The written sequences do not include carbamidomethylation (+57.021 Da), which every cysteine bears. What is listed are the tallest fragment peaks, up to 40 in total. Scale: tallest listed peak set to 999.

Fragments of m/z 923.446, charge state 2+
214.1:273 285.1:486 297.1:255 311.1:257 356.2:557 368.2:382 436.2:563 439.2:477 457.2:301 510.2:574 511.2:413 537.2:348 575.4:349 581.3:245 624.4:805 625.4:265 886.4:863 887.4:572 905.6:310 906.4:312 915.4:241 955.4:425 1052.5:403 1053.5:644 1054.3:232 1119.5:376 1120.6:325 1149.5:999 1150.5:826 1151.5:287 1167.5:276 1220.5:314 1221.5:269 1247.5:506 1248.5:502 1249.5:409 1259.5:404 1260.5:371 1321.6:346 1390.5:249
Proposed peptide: AAAAAATAPPS(+79.97)PGPAQPGPR(+10.01)
Assignment confidence: 99%
Mods: phosphorylation on S11 and a heavy SILAC label on R20
Matched intensity: 62%
Cleavages seen: 8 of 19
Taxon: Homo sapiens
Observed mass: 1844.877 Da
Order not shown by the fragments: A6-A8, P12-Q16, P17-R20
Peak annotations:
214.1 273 b3
285.1 486 b4
297.1 255 none
311.1 257 none
356.2 557 b5
368.2 382 none
436.2 563 y4
439.2 477 none
457.2 301 none
510.2 574 b7-18
511.2 413 none
537.2 348 none
575.4 349 y12-98^2
581.3 245 b8-18
624.4 805 y12^2
625.4 265 none
886.4 863 y9
887.4 572 y9 13C
905.6 310 none
906.4 312 none
915.4 241 none
955.4 425 y10-98
1052.5 403 y11-98
1053.5 644 y10
1054.3 232 y10 13C
1119.5 376 none
1120.6 325 none
1149.5 999 y12-98
1150.5 826 y11
1151.5 287 y11 13C
1167.5 276 none
1220.5 314 y13-98
1221.5 269 y13-98 13C
1247.5 506 y12
1248.5 502 none
1249.5 409 none
1259.5 404 none
1260.5 371 none
1321.6 346 y14-98
1390.5 249 none

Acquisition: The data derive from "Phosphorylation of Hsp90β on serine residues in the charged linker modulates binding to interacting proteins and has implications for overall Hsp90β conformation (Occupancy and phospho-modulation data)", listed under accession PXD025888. Sample species: Homo sapiens. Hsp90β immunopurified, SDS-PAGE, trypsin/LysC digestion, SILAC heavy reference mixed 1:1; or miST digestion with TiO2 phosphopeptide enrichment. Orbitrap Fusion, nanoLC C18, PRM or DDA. The instrument used was Orbitrap Fusion. Expect fragment mass errors of up to 0.5 m/z.